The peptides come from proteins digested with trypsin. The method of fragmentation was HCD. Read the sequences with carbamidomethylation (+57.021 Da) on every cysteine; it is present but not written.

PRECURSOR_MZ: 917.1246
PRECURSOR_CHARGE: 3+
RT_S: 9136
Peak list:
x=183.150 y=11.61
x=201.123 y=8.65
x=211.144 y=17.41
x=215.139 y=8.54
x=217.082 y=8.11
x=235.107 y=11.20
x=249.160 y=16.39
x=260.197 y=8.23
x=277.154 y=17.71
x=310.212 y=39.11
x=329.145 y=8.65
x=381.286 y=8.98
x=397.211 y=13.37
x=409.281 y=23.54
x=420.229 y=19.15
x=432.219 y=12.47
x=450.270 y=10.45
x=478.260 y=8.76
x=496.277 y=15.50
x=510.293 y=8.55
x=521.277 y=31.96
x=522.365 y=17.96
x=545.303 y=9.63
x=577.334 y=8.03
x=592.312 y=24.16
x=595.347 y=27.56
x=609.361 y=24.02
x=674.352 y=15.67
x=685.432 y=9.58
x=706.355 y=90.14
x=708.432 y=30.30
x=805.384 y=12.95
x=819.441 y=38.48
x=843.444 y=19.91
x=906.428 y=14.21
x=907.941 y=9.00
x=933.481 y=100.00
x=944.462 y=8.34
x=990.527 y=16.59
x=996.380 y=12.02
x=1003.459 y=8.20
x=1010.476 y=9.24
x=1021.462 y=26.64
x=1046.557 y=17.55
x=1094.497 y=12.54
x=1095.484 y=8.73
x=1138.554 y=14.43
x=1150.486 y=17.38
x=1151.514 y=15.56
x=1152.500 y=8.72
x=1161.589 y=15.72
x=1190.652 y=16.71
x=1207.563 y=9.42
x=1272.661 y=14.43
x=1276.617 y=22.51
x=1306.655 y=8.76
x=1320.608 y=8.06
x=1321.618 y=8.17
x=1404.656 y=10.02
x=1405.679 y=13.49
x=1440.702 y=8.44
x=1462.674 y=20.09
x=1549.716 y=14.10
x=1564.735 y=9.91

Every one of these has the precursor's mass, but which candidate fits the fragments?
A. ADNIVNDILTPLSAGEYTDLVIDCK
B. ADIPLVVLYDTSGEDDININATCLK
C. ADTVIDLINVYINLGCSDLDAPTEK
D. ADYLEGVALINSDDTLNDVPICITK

Candidate B. b and y ions matched: 0 for A, 18 for B, 1 for C and 1 for D.

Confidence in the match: secure
Assignments: 183.150: int IP-CO, 211.144: int IP, 217.082: int DT, 249.160: int LY-CO, 260.197: y2, 277.154: int LY, 310.212: int PLV, 397.211: b4, 409.281: int PLVV, 420.229: y3, 510.293: b5, 521.277: y4, 522.365: int PLVVL, 592.312: y5, 609.361: b6, 685.432: int PLVVLY, 706.355: y6, 708.432: b7, 819.441: y7, 933.481: y8, 1021.462: y18²⁺, 1046.557: y9, 1161.589: y10, 1276.617: y11, 1405.679: y12, 1462.674: y13, 1549.716: y14